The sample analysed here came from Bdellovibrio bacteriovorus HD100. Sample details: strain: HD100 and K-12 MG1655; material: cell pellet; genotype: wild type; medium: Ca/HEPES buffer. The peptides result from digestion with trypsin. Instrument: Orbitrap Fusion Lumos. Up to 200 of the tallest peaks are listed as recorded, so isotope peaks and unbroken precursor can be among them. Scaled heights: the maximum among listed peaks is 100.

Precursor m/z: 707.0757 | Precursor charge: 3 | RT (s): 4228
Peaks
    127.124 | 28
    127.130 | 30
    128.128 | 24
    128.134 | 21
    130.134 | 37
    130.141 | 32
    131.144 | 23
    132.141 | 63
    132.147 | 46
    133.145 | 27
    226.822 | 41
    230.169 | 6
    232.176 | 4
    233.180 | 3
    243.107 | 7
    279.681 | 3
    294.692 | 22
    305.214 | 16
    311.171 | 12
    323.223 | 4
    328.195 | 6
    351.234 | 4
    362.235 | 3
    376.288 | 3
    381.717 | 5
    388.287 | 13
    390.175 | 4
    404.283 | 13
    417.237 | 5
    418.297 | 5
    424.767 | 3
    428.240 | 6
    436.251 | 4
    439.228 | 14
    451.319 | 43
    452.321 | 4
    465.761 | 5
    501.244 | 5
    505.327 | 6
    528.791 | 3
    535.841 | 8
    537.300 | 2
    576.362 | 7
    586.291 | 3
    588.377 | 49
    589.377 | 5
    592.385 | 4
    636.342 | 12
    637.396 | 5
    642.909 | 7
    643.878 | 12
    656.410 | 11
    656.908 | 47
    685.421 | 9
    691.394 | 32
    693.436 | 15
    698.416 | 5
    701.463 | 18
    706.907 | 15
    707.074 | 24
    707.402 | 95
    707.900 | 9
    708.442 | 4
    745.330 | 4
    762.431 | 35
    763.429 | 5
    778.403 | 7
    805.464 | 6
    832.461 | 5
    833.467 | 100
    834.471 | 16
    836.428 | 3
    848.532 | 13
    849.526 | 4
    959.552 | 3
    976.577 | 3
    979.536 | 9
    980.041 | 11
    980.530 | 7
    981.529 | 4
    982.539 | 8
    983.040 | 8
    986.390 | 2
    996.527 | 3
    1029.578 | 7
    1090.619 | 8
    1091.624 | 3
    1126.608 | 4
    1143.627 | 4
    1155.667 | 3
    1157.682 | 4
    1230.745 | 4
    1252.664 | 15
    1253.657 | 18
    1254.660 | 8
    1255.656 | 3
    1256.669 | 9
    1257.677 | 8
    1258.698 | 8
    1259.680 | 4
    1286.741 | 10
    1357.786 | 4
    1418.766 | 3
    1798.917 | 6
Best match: (+304.21)-VTADAAPVNQFLHK(+304.21)
Chance of being right: 99%
Modified residues: a TMTpro tag on the N-terminus and a TMTpro tag on K14 | Elemental formula: C84[13C]14H157N21[15N]4O26 | Calculated mass: 2118.2083 Da | Intensity explained: 63% | Bonds covered: 12 of 13 | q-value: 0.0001 | Protein match: DUF1254 domain-containing protein (Bd0996, Q6MP68) | Neutral mass: 2118.205 Da
Peak annotations: 451.319 y1, 588.377 y2, 294.692 y2++, 701.463 y3, 351.234 y3++, 848.532 y4, 424.767 y4++, 976.577 y5, 1090.619 y6, 1286.741 y8, 643.878 y8++, 1357.786 y9, 404.283 b1, 505.327 b2, 576.362 b3, 691.394 b4, 762.431 b5, 833.467 b6, 1029.578 b8, 1143.627 b9, 1418.766 b11, 959.552 y5-NH3, 537.300 y6-NH3++, 1126.608 b9-NH3, 1253.657 b10-H2O, 376.288 a1, 707.074 prec+++, 243.107 internal NQ, 311.171 internal PVN, 390.175 internal NQF, 439.228 internal PVNQ, 305.214 cleaved tag, 127.124 tag reporter, 127.130 tag reporter, 128.128 tag reporter, 128.134 tag reporter, 130.134 tag reporter, 130.141 tag reporter, 131.144 tag reporter, 132.141 tag reporter, 132.147 tag reporter, 133.145 tag reporter, 452.321 y1 isotope, 589.377 y2 isotope, 763.429 b5 isotope, 834.471 b6 isotope, 1091.624 y6 isotope, 1254.660 b10-H2O isotope, 1255.656 b10-H2O 2nd isotope